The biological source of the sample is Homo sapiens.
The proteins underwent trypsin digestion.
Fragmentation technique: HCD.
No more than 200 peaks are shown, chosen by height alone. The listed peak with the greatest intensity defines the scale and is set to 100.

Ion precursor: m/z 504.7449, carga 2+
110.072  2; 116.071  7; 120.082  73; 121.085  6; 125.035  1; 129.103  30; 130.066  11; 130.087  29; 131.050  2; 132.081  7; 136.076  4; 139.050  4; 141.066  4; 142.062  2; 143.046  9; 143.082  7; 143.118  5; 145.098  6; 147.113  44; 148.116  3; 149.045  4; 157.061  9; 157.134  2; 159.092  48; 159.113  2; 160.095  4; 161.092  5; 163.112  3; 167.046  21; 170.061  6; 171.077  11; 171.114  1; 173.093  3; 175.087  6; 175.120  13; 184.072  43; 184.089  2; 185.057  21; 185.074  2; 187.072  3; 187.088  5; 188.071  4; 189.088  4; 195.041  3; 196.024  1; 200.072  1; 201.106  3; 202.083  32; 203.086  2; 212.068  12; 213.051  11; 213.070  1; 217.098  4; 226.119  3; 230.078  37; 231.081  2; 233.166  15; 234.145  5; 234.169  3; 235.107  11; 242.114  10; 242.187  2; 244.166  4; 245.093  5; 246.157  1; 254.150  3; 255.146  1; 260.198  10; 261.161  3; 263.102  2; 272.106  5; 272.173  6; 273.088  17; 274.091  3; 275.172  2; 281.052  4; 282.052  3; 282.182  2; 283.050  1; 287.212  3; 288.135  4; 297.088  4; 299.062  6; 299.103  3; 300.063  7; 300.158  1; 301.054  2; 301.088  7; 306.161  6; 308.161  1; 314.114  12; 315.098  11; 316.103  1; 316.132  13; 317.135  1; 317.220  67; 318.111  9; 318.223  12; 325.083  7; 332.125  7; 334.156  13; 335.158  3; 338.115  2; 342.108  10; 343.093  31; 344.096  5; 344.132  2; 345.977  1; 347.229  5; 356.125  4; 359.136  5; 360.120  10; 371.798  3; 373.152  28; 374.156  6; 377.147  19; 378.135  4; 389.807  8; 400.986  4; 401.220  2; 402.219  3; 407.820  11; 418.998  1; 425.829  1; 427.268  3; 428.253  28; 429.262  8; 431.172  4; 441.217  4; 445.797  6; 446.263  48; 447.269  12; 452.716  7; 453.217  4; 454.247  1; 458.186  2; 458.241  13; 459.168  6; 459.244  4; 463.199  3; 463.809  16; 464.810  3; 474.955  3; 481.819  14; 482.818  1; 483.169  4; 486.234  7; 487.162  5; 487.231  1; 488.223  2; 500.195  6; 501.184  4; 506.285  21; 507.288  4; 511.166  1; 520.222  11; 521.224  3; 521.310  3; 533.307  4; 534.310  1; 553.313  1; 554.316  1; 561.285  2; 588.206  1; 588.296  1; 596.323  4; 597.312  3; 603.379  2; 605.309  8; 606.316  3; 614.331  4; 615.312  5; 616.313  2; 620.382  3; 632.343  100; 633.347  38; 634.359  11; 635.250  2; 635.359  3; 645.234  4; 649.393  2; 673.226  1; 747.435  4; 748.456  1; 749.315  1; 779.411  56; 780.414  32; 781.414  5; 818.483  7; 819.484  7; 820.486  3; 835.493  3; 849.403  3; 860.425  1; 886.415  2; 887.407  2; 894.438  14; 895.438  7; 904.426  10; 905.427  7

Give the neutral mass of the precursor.
Take the m/z, subtract 1.00728, multiply what remains by 2, and you get 1007.475 Da.

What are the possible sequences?
1. NDFWEGIK | 99%

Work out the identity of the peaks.
y5 632.343, F immonium 120.082, y3 317.220, y6 779.411, W immonium 159.092, y4 446.263, y1 147.113, y5 M+1 633.347, b2 230.078, y6 M+1 780.414, a2 202.083, y1-H2O 129.103, y1-NH3 130.087, WEG internal 373.152, y4-H2O 428.253, b3 377.147, y7 894.438, FW internal 334.156, WE internal 316.132, y3 M+1 318.223, y4 M+1 447.269, b2-H2O 212.068, b2-NH3 213.051, FWEG internal 520.222, DF-CO internal 235.107, b3-NH3 360.120, y2 260.198, WEGI internal 486.234, y7 M+1 895.438, WEG internal M+1 374.156, FW-CO internal 306.161, F immonium M+1 121.085, y5-NH3 615.312, GI-CO internal 143.118, y6 M+2 781.414, b3-H2O 359.136, WE-CO internal 288.135, W immonium M+1 160.095, y5-H2O 614.331, FWE internal 463.199, FWEG internal M+1 521.224, FW internal M+1 335.158, y1 M+1 148.116, EG internal 187.072, a2 M+1 203.086, DF internal 263.102, b2 M+1 231.081, y5-NH3 M+1 616.313, y2-H2O 242.187, WE internal M+1 317.135, y5-NH3(2+) 308.161, b2-H2O M+1 213.070, GI internal 171.114, EGI internal 300.158

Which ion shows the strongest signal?
The peak at m/z 632.343 is the ion y5, which here means the last 5 residues (WEGIK), charge 1+.

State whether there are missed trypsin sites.
Count: 0.

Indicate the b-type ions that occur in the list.
b2 and b3.